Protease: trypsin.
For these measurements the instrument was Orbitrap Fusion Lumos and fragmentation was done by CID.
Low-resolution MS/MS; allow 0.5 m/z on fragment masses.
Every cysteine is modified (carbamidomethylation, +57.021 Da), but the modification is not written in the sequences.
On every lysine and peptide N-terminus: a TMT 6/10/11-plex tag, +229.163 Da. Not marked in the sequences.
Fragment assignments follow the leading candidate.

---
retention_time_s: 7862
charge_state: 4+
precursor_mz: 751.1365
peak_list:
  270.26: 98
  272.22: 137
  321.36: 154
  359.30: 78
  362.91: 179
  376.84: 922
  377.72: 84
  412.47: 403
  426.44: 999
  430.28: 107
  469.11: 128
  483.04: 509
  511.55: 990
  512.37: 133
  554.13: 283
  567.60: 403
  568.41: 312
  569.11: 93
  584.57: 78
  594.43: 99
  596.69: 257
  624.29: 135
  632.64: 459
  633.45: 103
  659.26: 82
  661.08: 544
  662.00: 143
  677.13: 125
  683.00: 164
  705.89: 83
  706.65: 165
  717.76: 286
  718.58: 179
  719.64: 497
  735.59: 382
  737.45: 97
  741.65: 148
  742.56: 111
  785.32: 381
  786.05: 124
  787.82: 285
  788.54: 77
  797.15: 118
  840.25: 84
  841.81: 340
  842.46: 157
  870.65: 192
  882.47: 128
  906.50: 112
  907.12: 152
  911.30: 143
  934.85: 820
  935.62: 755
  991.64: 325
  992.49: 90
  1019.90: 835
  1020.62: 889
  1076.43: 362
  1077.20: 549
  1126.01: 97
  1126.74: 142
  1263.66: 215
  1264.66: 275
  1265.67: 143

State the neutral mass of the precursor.
3000.517 Da = 4 × (m/z − 1.00728).

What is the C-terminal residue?
Arginine, written R.

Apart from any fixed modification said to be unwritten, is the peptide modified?
No, nothing to report.

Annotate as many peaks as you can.
272.22	y(2)
359.30	b(1)
376.84	b(5)++
426.44	b(6)++
430.28	b(2)
483.04	b(7)++
511.55	b(8)++
624.29	b(4)
632.64	y(10)++
659.26	y(5)
661.08	b(11)++ or y(17)+++
705.89	y(11)++
717.76	b(12)++ or y(19)+++
741.65	y(12)++
785.32	y(13)++
841.81	y(14)++
934.85	y(16)++
1019.90	y(18)++
1076.43	y(19)++
1126.01	y(20)++
1263.66	y(10)

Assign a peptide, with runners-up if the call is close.
EAHGQVLGLGELSAFPHQELEEEPR
Posterior probability: 0.99

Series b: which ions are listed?
b1, b2, b4, b5, b6, b7 and b8.

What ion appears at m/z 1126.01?
m/z: 1126.01 | Ion: y(20)++ | Description: the last 20 residues (VLGLGELSAFPHQELEEEPR), charge 2+